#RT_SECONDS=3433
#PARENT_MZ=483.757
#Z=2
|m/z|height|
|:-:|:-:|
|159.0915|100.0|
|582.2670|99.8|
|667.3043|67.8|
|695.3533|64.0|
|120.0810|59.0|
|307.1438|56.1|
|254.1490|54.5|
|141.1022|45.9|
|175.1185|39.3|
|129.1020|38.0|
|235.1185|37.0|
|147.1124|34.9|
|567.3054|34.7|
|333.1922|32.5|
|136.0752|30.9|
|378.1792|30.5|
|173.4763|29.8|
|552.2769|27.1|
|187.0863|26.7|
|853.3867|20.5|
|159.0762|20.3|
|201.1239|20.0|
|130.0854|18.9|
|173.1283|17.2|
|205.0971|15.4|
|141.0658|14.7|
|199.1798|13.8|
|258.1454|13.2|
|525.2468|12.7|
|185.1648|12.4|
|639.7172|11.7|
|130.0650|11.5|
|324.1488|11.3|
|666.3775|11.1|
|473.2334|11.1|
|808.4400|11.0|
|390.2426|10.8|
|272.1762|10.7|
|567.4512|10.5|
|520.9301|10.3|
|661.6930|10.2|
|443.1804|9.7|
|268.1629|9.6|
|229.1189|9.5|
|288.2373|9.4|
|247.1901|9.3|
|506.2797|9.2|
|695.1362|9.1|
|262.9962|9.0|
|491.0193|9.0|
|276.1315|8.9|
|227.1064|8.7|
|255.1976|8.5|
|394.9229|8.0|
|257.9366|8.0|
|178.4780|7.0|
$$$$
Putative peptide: ASILGFAC[Carbamidomethyl]K
Certainty: 99%
Elemental formula: C43H71N11O12S
Theoretical neutral mass: 965.5004 Da
Share of listed intensity explained: 39%
Bond coverage: 7 of 8
Source protein: Glutamyl aminopeptidase (Enpep, P16406)
Position in protein: 737-745
Organism: Mus musculus
Measured neutral mass: 965.499 Da
Peak identities:
147.1124,y1
307.1438,y2
378.1792,y3
525.2468,y4
582.2670,y5
695.3533,y6
808.4400,y7
159.0762,b2
129.1020,y1-H2O
130.0854,y1-NH3
141.0658,b2-H2O
254.1490,b3-H2O
276.1315,internal GFA
120.0810,F immonium

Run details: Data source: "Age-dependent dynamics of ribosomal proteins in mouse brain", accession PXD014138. Sampled organism(s): Mus musculus. Sample details: strain: CD-1 IGS. Digestion enzyme: trypsin. Instrument = Orbitrap Fusion.